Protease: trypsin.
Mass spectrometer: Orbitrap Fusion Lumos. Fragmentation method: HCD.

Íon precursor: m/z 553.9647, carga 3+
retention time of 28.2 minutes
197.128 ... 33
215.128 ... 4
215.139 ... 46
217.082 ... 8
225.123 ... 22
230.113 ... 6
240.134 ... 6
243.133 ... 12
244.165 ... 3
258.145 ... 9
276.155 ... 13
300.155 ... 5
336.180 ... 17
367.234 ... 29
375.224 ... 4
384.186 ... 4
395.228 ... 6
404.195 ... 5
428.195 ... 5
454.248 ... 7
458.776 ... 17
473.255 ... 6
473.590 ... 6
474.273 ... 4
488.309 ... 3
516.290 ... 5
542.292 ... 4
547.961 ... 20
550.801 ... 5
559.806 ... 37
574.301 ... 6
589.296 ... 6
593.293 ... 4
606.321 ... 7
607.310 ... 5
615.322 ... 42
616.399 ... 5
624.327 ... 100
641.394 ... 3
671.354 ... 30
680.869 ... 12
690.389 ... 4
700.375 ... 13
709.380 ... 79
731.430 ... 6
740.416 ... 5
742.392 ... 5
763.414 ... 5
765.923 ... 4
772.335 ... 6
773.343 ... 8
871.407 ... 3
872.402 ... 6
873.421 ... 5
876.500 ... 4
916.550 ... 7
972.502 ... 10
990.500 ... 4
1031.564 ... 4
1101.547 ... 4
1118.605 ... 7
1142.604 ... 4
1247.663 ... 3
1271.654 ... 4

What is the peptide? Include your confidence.
ELGIESDGKDKLVEK
Estimated confidence: high, 99%

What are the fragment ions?
- 215.139: a2
- 217.082: internal ES
- 225.123: b2-H2O
- 243.133: b2
- 258.145: y2-H2O
- 276.155: y2
- 300.155: b3
- 375.224: y3
- 395.228: b4-H2O
- 454.248: y12³⁺
- 458.776: y8²⁺
- 473.255: y13³⁺
- 473.590: y13³⁺ 13C
- 488.309: y4
- 516.290: y9²⁺
- 547.961: p-H2O³⁺
- 550.801: y10-H2O²⁺
- 559.806: y10²⁺
- 615.322: y11-H2O²⁺
- 616.399: y5
- 624.327: y11²⁺
- 680.869: y12²⁺
- 700.375: y13-H2O²⁺
- 709.380: y13²⁺
- 731.430: y6
- 765.923: y14²⁺
- 916.550: y8
- 1031.564: y9
- 1118.605: y10